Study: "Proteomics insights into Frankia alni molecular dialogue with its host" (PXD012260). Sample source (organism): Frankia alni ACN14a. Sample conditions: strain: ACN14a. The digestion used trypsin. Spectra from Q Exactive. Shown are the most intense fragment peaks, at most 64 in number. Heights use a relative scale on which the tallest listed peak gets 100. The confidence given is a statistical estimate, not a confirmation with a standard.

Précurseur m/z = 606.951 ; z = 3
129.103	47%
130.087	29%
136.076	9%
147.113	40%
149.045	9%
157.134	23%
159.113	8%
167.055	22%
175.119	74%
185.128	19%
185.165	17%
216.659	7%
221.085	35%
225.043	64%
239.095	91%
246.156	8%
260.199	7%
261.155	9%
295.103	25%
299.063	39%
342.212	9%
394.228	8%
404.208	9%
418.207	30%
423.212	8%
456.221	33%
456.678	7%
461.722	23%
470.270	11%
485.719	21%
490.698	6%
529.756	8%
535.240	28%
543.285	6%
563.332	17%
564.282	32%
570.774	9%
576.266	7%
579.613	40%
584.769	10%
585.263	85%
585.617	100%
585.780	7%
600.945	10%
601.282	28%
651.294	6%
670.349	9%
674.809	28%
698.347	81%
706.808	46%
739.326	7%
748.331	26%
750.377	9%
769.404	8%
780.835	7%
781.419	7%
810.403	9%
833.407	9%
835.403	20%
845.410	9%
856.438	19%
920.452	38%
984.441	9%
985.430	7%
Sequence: RSPDELHSM(ox)VEDM(ox)IK
Reliability: very strong, 99%
Mods: oxidation on M9 and oxidation on M13 | Elemental formula: C74H123N21O28S2 | Share of listed intensity explained: 45% | Backbone bonds with an ion: 10 of 14
Peak annotations: 147.113 -> y(1), 260.199 -> y(2), 651.294 -> y(5), 750.377 -> y(6), 984.441 -> y(8), 456.221 -> b(4), 585.263 -> b(5), 698.347 -> b(6), 835.403 -> b(7), 418.207 -> b(7)++, 461.722 -> b(8)++, 535.240 -> b(9)++, 584.769 -> b(10)++, 706.808 -> b(12)++, 129.103 -> y(1)-H2O, 130.087 -> y(1)-NH3, 833.407 -> y(7)-CH4SO, 576.266 -> b(10)-NH3++, 670.349 -> a(6), 585.617 -> precursor-CH4SO+++, 600.945 -> precursor-H2O+++, 601.282 -> precursor-NH3+++